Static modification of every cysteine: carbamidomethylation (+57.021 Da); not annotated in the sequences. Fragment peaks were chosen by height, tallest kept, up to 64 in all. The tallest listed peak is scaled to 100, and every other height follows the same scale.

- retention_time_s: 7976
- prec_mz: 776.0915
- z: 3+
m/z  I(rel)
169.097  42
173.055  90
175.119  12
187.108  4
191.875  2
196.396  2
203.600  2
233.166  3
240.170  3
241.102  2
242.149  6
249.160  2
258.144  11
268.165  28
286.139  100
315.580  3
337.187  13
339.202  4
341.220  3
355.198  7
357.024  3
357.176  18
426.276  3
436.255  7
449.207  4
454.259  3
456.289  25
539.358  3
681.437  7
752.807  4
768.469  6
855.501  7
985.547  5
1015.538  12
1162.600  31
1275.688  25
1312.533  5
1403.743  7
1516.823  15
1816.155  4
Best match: [Carbamyl]-ELAPAVSVLQLFCSSPKPALR - firm
PTMs: carbamylation on the N-terminus
Theoretical neutral mass: 2325.2515 Da
Precursor mass error: +0.5 ppm
Bond coverage: 13 of 20
Precursor neutral mass: 2325.253 Da
Peak identities: 175.119 [y1]; 456.289 [y4]; 681.437 [y6]; 341.220 [y6^2+]; 768.469 [y7]; 855.501 [y8]; 1015.538 [y9]; 1162.600 [y10]; 1275.688 [y11]; 1403.743 [y12]; 1516.823 [y13]; 985.547 [y18^2+]; 173.055 [b1]; 286.139 [b2]; 357.176 [b3]; 258.144 [a2]; 169.097 [internal-AP]; 187.108 [internal-VS]; 242.149 [internal-LQ]; 268.165 [internal-PAV]; 339.202 [internal-APAV]; 355.198 [internal-PAVS]

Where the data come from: Origin (species): Homo sapiens. Recorded for this sample: material: cultured cells; fraction: HILIC fraction 11. The sample was digested using trypsin. Fragmentation was done with HCD.